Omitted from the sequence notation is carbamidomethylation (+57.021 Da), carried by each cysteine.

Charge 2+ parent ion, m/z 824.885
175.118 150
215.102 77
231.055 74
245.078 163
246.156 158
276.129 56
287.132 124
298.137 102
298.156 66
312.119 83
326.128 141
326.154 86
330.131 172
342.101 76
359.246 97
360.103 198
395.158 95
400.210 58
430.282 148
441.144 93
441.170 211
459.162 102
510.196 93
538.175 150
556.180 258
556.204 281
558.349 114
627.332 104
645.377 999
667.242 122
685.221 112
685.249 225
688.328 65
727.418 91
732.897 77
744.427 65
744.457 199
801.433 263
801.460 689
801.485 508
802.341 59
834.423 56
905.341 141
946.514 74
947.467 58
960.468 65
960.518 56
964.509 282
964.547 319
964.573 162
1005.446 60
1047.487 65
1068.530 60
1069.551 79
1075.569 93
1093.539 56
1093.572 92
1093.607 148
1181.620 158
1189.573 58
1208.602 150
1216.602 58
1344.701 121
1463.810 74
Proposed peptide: [Gln->pyro-Glu]-QDVDDEYGVSQALAR (confidence 99%)
Modifications: cyclisation to pyroglutamate on the N-terminus
Molecular formula: C69H105N19O28
Share of listed intensity explained: 49%
Backbone bonds with an ion: 11 of 14
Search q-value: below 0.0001
Protein match: SWI/SNF-related matrix-associated actin-dependent regulator of chromatin subfamily A member 4 (SMARCA4, P51532)
Species: Homo sapiens
Precursor neutral mass: 1647.755 Da
Fragment ions: 175.12 is y_1 | 215.10 is internal DV | 245.08 is internal DE | 246.16 is y_2 | 298.14 is a_3 | 326.13 is b_3 | 330.13 is internal DVD | 359.25 is y_3 | 360.10 is internal DDE | 430.28 is y_4 | 441.17 is b_4 | 538.18 is b_5-H2O | 556.18 is b_5 | 645.38 is y_6 | 685.22 is b_6 | 727.42 is y_7-NH3 | 744.43 is y_7 | 801.46 is y_8 | 946.51 is y_9-H2O | 964.51 is y_9 | 1075.57 is y_10-H2O | 1093.57 is y_10 | 1208.60 is y_11

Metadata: In terms of species, the sample is from Homo sapiens. The sample was digested using trypsin. MS/MS acquired on TripleTOF 5600.